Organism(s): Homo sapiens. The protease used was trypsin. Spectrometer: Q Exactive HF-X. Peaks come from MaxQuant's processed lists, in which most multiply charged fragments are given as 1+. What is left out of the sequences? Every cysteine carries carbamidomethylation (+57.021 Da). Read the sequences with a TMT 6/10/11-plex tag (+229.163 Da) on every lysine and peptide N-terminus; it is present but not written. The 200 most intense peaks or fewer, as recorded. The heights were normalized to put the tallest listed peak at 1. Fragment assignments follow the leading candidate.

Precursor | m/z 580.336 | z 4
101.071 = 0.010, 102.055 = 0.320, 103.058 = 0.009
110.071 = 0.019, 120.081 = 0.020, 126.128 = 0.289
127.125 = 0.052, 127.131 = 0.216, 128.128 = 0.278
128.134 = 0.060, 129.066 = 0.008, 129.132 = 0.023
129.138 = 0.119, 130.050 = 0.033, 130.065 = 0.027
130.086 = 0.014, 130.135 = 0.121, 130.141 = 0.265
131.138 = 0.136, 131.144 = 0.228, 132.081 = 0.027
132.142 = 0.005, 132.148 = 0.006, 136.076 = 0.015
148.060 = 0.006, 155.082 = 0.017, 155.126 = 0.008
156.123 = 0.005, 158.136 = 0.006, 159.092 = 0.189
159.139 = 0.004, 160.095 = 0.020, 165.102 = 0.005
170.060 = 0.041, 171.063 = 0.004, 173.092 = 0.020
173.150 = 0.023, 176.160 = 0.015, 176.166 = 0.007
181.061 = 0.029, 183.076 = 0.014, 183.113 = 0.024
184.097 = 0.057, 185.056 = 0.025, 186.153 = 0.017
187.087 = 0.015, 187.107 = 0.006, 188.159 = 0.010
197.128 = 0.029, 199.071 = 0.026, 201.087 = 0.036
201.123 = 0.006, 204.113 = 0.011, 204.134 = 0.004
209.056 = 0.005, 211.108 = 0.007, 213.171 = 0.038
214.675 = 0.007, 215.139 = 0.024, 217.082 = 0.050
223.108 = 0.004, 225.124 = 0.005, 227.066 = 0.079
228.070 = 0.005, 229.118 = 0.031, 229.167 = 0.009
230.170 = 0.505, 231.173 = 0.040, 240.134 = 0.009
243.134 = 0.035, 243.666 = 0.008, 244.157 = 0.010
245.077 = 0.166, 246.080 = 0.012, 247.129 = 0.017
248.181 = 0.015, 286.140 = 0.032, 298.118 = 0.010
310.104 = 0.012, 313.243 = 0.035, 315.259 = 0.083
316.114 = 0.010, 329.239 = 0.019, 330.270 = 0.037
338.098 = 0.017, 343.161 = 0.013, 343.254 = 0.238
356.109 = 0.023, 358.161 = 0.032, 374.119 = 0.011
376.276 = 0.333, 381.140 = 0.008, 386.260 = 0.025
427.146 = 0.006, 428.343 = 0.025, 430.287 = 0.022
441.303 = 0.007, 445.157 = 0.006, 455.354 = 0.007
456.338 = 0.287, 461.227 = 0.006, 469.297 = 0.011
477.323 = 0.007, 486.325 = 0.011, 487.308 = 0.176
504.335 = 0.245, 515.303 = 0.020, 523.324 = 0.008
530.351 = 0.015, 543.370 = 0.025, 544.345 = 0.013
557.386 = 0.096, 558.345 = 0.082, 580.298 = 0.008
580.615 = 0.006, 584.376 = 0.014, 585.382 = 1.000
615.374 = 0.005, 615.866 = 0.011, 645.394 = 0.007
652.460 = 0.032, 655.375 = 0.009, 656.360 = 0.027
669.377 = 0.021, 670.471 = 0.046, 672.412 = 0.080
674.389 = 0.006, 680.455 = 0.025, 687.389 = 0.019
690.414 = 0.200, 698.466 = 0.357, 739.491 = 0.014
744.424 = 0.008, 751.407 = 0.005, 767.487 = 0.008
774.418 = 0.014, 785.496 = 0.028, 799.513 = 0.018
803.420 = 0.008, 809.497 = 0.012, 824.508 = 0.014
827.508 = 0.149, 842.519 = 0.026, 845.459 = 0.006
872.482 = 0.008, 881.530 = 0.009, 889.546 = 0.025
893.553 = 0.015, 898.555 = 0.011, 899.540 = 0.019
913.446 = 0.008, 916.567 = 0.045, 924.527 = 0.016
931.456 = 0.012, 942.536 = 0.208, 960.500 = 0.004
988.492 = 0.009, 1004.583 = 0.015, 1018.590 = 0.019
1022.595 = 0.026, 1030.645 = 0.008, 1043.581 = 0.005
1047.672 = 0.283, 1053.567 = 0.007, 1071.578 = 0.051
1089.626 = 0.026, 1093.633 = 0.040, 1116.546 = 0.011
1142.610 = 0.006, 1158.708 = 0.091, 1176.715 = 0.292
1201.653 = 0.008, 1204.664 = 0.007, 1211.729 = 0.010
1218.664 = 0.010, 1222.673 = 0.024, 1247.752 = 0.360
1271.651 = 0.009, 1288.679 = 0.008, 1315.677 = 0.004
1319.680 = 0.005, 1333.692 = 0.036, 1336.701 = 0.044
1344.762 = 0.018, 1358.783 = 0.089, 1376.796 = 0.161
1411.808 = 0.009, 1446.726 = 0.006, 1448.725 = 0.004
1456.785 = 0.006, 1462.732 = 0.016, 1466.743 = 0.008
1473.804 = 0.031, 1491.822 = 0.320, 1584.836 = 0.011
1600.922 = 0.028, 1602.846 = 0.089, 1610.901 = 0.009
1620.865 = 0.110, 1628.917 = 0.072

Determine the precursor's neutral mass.
2317.315 Da, obtained as 4 × (m/z − 1.00728).

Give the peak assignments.
b3+ = 585.382 | cleaved tag = 230.170 | y6+ = 1247.752 | b4+ = 698.466 | y1+ = 376.276 | y8+ = 1491.822 | imm. E = 102.055 | y5+ = 1176.715 | reporter = 126.128 | b2+ = 456.338 | y4+ = 1047.672 | reporter = 128.128 | reporter = 130.141 | y2+ = 504.335 | b1+ = 343.254 | reporter = 131.144 | reporter = 127.131 | b6+ = 942.536 | y3+ = 690.414 | imm. W = 159.092 | y2-NH3+ = 487.308 | ED internal = 245.077 | y7+ = 1376.796 | b5+ = 827.508 | reporter = 131.138 | reporter = 130.135 | reporter = 129.138 | y9+ = 1620.865 | a3+ = 557.386 | y5-H2O+ = 1158.708 | y9-H2O+ = 1602.846 | y7-H2O+ = 1358.783 | a1+ = 315.259 | AEK internal = 558.345 | ED-H2O internal = 227.066 | b10+ = 1628.917 | reporter = 128.134 | reporter = 127.125 | b7+ = 1071.578 | ED-CO internal = 217.082 | a4+ = 670.471 | cleaved tag isotope = 231.173 | EA internal = 201.087 | IE internal = 243.134 | IED internal = 358.161 | y8-H2O+ = 1473.804 | a10+ = 1600.922 | b4-H2O+ = 680.455 | a2+ = 428.343 | IE-CO internal = 215.139 | reporter = 129.132 | EDE-H2O internal = 356.109 | EA-CO internal = 173.092 | imm. W isotope = 160.095 | EAEK internal = 687.389 | a5+ = 799.513 | b6-H2O+ = 924.527 | EA-H2O internal = 183.076 | KW internal = 544.345 | ED internal isotope = 246.080 | b5-H2O+ = 809.497 | y2-H2O+ = 486.325 | y6-NH3++ = 615.866 | EDE internal = 374.119 | DEA internal = 316.114 | y2-NH3++ = 244.157 | imm. Q = 101.071 | imm. E isotope = 103.058 | b9+ = 1271.651 | b10-H2O+ = 1610.901 | AEKW internal = 744.424 | y4-NH3+ = 1030.645 | b7-H2O+ = 1053.567 | b8+ = 1142.610 | reporter isotope = 132.148 | EDEA internal = 445.157 | IE-H2O internal = 225.124 | reporter isotope = 132.142 | ED-H2O internal isotope = 228.070 | y6-H2O++ = 615.374 | a7+ = 1043.581

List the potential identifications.
#1 IIEIEDEAEKWQK	99%

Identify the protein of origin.
Tripartite motif-containing protein 29 (TRIM29, Q14134), residues 282 to 294.

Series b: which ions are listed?
b1, b2, b3, b4, b5, b6, b7, b8, b9 and b10.

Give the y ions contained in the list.
y1, y2, y3, y4, y5, y6, y7, y8 and y9.